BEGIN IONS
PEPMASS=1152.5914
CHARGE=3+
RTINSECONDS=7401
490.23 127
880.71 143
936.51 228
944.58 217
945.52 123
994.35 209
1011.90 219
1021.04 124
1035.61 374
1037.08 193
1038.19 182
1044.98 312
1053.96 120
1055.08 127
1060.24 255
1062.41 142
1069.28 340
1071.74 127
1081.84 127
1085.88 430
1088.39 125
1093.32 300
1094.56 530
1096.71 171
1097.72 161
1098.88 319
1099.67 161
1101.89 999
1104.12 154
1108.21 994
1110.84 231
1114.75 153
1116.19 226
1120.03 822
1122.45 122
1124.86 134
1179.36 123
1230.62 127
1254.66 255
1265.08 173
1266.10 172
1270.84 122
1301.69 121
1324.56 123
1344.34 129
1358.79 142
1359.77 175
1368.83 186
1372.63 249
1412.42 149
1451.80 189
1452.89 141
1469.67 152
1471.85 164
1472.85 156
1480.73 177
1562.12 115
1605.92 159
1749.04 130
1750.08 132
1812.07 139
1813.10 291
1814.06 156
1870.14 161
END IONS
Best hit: DSLVQKGILKTLNWYQVTNPTETLSEYSVE
Confidence: 0.90
Chemical formula: C155H243N37O52; Precursor mass error: +0.5 ppm; Matched intensity: 27%; Bonds covered: 8 of 29; Source protein: tRNA (adenine(58)-N(1))-methyltransferase non-catalytic subunit trm6 (gcd10, Q9HGL4); Location: 243-272; Species: Schizosaccharomyces pombe; Neutral mass: 3454.752 Da
Marked peaks:
880.71 b15²⁺
936.51 b9-H2O
944.58 b16²⁺
994.35 b17²⁺
1035.61 b18-H2O²⁺
1044.98 b18²⁺
1101.89 b19²⁺
1254.66 y11
1265.08 b22²⁺
1368.83 y12
1372.63 b24²⁺
1469.67 y13
1480.73 b26²⁺
1562.12 b27²⁺ or y27-H2O²⁺

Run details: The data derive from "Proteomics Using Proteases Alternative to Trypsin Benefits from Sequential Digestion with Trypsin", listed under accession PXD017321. The sample analysed here came from Schizosaccharomyces pombe OY26. The sample: strain: oy26; material: whole cell lysate; extract: in-gel digest with AspN. The protease used was Asp-N. Setup: LTQ Orbitrap Elite, CID. The fragment scans are low resolution (about ±0.5 m/z).